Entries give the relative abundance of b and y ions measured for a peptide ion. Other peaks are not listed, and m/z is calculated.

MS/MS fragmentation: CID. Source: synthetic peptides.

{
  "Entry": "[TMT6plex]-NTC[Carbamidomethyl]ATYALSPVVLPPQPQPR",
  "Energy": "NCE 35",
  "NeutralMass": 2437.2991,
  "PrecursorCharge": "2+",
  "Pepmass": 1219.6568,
  "mz_array": [445.261,497.283,605.291,676.329,722.394,777.376,819.447,932.531,940.440,997.530,1011.477,1031.600,1124.561,1130.668,1227.721,1314.753,1407.714,1427.837,1498.874,1506.782,1619.866,1661.937,1762.985,1834.022,1994.053],
  "intensity_array": [0.020,0.040,0.050,0.080,0.050,0.140,1.000,0.250,0.190,0.010,0.390,0.080,0.530,0.030,0.320,0.360,0.090,0.170,0.180,0.210,0.390,0.080,0.050,0.030,0.020],
  "ann": ["b2","y4","b3","b4","y6","b5","y7","y8","b6","y18++","b7","y9","b8","y10","y11","y12","b11","y13","y14","b12","b13","y15","y16","y17","y18"]
}

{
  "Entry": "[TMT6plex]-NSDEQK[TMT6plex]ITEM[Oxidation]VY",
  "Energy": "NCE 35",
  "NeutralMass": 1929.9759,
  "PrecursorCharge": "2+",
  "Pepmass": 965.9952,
  "mz_array": [344.213,428.185,431.245,546.272,580.819,628.842,637.361,658.275,675.315,687.885,752.406,771.359,794.392,803.373,825.924,875.458,1128.617,1160.631,1256.676,1273.715,1374.763,1385.718,1500.745,1503.806,1587.777],
  "intensity_array": [0.040,0.020,0.030,0.480,0.160,0.020,0.390,0.030,0.150,0.340,0.900,0.050,1.000,0.120,0.980,0.880,0.050,0.120,0.080,0.160,0.040,0.210,0.020,0.060,0.030],
  "ann": ["b1","y3","b2","b3","b6++","y8++","b7++","y5","b4","b8++","b9++","y6","y11++","b5","b10++","b11++","y7","b6","y8","b7","b8","y9","y10","b9","y11"]
}

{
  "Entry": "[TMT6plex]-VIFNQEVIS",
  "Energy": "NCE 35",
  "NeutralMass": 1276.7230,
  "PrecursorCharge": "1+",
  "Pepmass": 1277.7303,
  "mz_array": [442.323,589.391,703.434,831.493,960.535,1059.604,1172.688],
  "intensity_array": [0.030,0.050,0.070,0.120,0.440,0.870,1.000],
  "ann": ["b2","b3","b4","b5","b6","b7","b8"]
}

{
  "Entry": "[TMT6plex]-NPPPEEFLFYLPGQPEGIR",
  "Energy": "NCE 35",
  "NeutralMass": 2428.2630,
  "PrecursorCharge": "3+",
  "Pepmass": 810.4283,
  "mz_array": [344.213,345.224,427.230,483.772,571.320,638.838,699.378,756.400,853.453,893.457,966.537,1040.525,1129.600,1153.609,1276.668,1300.677,1463.741,1576.825],
  "intensity_array": [0.023,0.011,0.057,0.034,0.193,0.023,0.045,0.034,1.000,0.045,0.114,0.034,0.068,0.045,0.011,0.023,0.023,0.057],
  "ann": ["b1","y3","y8++","y9++","y5","y11++","y6","y7","y8","b6","y9","b7","y10","b8","y11","b9","b10","b11"]
}

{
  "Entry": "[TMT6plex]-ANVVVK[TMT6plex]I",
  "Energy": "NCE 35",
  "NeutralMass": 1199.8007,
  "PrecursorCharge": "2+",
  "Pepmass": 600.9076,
  "mz_array": [301.207,344.252,393.786,415.250,450.808,489.360,514.319,535.360,588.428,613.387,687.497,712.456,786.565,900.608],
  "intensity_array": [0.210,0.020,0.020,0.320,0.020,0.400,0.440,1.000,0.400,0.410,0.530,0.300,0.190,0.330],
  "ann": ["b1","y4++","y5++","b2","y6++","y2","b3","b6++","y3","b4","y4","b5","y5","y6"]
}

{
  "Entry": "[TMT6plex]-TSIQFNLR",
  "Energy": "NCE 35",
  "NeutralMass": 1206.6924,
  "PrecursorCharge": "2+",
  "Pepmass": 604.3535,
  "mz_array": [175.119,288.203,331.218,402.246,418.250,531.334,549.314,659.393,677.373,790.457,806.461,877.489,920.504,1033.588],
  "intensity_array": [0.136,0.136,0.227,0.091,0.273,0.455,0.409,1.000,0.227,0.227,0.500,0.591,0.727,0.500],
  "ann": ["y1","y2","b1","y3","b2","b3","y4","b4","y5","y6","b5","y7","b6","b7"]
}